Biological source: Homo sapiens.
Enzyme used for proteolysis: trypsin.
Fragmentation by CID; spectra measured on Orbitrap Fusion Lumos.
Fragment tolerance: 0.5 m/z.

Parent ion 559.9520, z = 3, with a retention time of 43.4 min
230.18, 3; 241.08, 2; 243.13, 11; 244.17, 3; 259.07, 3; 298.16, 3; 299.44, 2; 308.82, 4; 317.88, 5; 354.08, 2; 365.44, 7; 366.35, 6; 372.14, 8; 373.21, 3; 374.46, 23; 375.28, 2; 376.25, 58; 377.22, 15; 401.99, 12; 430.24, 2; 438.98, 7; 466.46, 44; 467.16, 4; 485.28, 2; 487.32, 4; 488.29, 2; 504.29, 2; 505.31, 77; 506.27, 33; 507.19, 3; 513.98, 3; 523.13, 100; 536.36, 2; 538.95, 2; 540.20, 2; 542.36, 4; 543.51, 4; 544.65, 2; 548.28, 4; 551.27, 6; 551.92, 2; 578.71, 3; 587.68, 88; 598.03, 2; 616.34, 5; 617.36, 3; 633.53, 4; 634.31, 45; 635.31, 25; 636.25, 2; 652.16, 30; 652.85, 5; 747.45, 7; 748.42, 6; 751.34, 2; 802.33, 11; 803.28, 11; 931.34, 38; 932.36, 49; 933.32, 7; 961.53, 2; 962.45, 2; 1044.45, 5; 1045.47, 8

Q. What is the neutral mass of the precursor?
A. 1676.834 Da, where the mass equals 3 times (m/z − 1.00728).

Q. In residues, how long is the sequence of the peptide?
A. Its length is 10 residues.

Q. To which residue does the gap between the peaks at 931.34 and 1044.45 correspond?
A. The gap equals 113.11 and corresponds to leucine or isoleucine (L/I), which has a residue mass of 113.08.

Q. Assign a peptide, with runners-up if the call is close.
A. (+229.16)-EC(+57.02)DPAELEEK(+229.16) (99%)

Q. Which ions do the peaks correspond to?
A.
mz,ion
374.46,y4^2
376.25,y1
377.22,y1 iso1
401.99,b5^2
466.46,b6^2
487.32,y2-18
505.31,y2
506.27,y2 iso1
523.13,y7^2 or b7^2
587.68,b8^2
634.31,y3
635.31,y3 iso1
652.16,b9^2
747.45,y4
802.33,b5
931.34,b6
1044.45,b7

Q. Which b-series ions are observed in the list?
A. b5, b6, b7, b8 and b9.

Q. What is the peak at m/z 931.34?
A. m/z 931.34 corresponds to b6, i.e. the first 6 residues (ECDPAE), charge 1+.